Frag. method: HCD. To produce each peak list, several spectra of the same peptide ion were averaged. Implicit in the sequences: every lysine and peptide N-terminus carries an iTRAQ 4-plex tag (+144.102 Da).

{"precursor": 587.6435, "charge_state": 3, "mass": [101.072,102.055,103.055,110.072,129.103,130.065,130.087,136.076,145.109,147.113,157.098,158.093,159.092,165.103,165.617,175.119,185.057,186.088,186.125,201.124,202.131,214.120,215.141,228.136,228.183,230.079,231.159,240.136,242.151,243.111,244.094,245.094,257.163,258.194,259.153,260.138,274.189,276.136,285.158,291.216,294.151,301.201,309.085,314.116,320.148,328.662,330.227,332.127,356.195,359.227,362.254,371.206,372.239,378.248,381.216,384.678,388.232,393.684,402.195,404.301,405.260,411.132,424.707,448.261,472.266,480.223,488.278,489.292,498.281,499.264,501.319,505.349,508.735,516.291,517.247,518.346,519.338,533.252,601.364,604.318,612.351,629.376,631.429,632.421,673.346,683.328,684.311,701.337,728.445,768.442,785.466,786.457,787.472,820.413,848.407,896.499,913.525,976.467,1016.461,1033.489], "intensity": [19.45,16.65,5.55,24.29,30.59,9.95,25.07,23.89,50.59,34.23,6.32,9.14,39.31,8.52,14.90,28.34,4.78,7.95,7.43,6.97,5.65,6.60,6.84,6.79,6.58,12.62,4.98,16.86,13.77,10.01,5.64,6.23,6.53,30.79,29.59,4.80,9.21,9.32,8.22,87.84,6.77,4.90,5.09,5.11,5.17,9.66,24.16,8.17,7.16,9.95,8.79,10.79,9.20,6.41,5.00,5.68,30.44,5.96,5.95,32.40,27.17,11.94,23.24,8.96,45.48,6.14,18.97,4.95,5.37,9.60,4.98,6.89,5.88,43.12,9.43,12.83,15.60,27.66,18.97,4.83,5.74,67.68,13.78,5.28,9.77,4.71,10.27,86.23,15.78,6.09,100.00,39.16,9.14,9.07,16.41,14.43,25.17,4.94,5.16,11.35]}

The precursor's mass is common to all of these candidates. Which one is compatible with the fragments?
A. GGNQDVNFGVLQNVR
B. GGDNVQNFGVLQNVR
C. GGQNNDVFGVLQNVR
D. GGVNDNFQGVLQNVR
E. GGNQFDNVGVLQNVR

(D)

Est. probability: 0.99
Assigned peaks: 101.07 [imm. Q], 145.11 [whole tag], 158.09 [y1-NH3], 175.12 [y1], 202.13 [b1], 231.16 [a2], 257.16 [y2-NH3], 259.15 [b2], 274.19 [y2], 285.16 [int QGV], 330.23 [a3], 356.20 [int LQN], 371.21 [y3-NH3], 388.23 [y3], 472.27 [b4], 498.28 [y4-H2O], 499.26 [y4-NH3], 516.29 [y4], 612.35 [y5-NH3], 629.38 [y5], 673.35 [a6], 683.33 [b6-H2O], 684.31 [b6-NH3], 701.34 [b6], 728.45 [y6], 768.44 [y7-NH3], 785.47 [y7], 786.46 [y7 M+1], 787.47 [y7 M+2], 820.41 [a7], 848.41 [b7], 896.50 [y8-NH3], 913.53 [y8], 976.47 [b8], 1016.46 [b9-NH3], 1033.49 [b9]